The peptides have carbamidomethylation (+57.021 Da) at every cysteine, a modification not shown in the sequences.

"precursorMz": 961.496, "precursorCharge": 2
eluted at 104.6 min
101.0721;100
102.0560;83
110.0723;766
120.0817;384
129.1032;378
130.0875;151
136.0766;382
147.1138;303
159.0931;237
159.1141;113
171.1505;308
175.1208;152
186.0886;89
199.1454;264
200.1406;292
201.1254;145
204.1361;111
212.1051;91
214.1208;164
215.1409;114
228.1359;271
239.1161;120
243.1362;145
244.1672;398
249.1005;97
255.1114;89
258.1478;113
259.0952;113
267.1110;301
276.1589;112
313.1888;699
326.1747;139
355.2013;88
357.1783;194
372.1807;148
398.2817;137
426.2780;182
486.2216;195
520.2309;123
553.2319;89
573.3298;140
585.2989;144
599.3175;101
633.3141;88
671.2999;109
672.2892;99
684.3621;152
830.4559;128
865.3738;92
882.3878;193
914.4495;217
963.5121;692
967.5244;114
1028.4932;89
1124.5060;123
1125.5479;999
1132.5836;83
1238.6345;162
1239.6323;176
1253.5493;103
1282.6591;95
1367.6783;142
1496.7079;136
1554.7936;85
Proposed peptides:
1) VVNIEELPNPEDSIEPK: 99%
PTMs: none; Chemical formula: C84H136N20O31; Calculated monoisotopic mass: 1920.9680 Da; Explained intensity: 45%; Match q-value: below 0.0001; Protein's organism: Candida albicans; Observed mass: 1920.977 Da; Order taken from the database: P10-D12, S13-E15
Annotation: 1125.5479 y10; 313.1888 b3; 244.1672 y2; 129.1032 y1-H2O; 171.1505 a2; 147.1138 y1; 199.1454 b2; 914.4495 y8; 486.2216 int(NIEE); 357.1783 int(NIE); 426.2780 b4; 1239.6323 y11 isotope; 1238.6345 y11; 684.3621 b6; 130.0875 y1-NH3; 372.1807 int(IEE); 1367.6783 y12; 573.3298 y5; 398.2817 a4; 1496.7079 y13; 553.2319 int(PNPED); 1028.4932 y9; 355.2013 y3-H2O; 102.0560 immonium E

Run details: The sample under study is from Candida albicans. Digest: trypsin. Mass spectrometer LTQ Orbitrap Elite, fragmentation HCD.